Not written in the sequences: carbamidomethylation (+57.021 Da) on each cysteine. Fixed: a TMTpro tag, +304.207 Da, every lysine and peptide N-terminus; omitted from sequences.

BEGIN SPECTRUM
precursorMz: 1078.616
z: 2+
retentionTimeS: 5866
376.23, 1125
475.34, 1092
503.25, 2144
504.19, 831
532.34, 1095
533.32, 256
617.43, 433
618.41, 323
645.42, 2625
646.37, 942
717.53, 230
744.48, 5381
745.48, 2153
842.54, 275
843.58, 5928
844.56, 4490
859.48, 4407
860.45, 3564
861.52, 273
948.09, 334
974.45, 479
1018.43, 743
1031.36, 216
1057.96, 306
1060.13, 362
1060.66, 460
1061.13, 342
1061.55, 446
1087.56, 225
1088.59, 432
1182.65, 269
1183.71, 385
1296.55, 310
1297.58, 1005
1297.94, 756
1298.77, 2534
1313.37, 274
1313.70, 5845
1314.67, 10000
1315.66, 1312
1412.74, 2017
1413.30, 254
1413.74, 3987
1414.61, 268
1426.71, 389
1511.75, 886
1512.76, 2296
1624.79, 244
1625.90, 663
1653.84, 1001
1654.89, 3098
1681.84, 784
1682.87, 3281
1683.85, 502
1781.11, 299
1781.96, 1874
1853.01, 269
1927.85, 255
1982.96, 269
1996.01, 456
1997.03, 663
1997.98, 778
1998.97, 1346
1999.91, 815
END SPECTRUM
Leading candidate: AVGLVVPELDGALDGSALR (99%)
Share of listed intensity explained: 47%
Bonds covered: 10 of 18
Organism: Streptomyces formicae
Measured neutral mass: 2155.217 Da
Stretches of unproven order: P7-E8, G11-D14, G15-R19
Interpreted peaks: b(1) = 376.23, b(2) = 475.34, y(5) = 503.25, y(5) iso1 = 504.19, b(3) = 532.34, b(3) iso1 = 533.32, a(4) = 617.43, b(4) = 645.42, b(4) iso1 = 646.37, b(5) = 744.48, b(5) iso1 = 745.48, y(9)-NH3 = 842.54, b(6) = 843.58, y(9) = 859.48, y(10) = 974.45, y(11) = 1087.56, b(9) = 1182.65, y(13)-NH3 = 1296.55, b(10) = 1297.58, y(13) = 1313.70, y(14) = 1412.74, y(15) = 1511.75, y(16) = 1624.79, a(14) = 1625.90, b(14) = 1653.84, y(17) = 1681.84, y(18) = 1781.11

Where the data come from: The biological source of the sample is Streptomyces formicae. Experimental condition: material: whole-cell biomass; medium: SFM agar; time: 5 days growth. Proteins were digested with trypsin. MS instrument: Orbitrap Eclipse | fragmentation: CID. Fragment masses are of low resolution, good to about 0.5 m/z.